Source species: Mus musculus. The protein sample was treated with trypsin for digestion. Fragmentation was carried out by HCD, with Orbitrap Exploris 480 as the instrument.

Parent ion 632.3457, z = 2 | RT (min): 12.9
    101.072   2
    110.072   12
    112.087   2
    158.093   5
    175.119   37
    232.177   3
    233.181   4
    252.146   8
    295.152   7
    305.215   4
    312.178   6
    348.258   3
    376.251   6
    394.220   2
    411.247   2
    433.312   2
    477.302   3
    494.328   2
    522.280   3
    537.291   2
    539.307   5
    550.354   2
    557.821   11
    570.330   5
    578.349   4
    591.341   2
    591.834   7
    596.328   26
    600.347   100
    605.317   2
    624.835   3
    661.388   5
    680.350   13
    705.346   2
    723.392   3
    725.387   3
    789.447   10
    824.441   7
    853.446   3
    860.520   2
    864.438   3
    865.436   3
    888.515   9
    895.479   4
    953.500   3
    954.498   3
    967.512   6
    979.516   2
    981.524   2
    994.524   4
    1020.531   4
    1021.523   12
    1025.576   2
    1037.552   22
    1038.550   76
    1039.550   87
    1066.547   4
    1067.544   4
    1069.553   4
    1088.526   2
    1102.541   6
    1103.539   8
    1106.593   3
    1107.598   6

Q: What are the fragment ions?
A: y_1 = 175.12 | y_2 = 312.18 | y_3 = 411.25 | y_4 = 539.31 | b_1 = 376.25 | b_2 = 477.30 | b_3 = 578.35 | b_4 = 725.39 | b_5 = 853.45 | y_1-17 = 158.09 | y_2-17 = 295.15 | y_3-17 = 394.22 | y_4-17 = 522.28 | y_6-64 = 723.39 | y_7-64 = 824.44 | b_4-64 = 661.39 | b_5-64 = 789.45 | b_6-64 = 888.52 | b_7-64 = 1025.58 | a_1 = 348.26 | a_3 = 550.35 | prec-64^2+ = 600.35 | immonium Q = 101.07 | immonium H = 110.07 | immonium R-17 = 112.09 | tag ion = 305.22

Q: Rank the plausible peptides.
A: {"[TMTpro]-ATTM[Oxidation]QVHR": "99%"}

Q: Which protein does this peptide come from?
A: Epiplakin (Eppk1, Q8R0W0), residues 2629 to 2636.

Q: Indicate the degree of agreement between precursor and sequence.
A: Theoretical m/z 632.3436; mass error +3.4 ppm.

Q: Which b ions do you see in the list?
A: b1, b2, b3, b4 and b5.

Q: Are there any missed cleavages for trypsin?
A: No missed sites.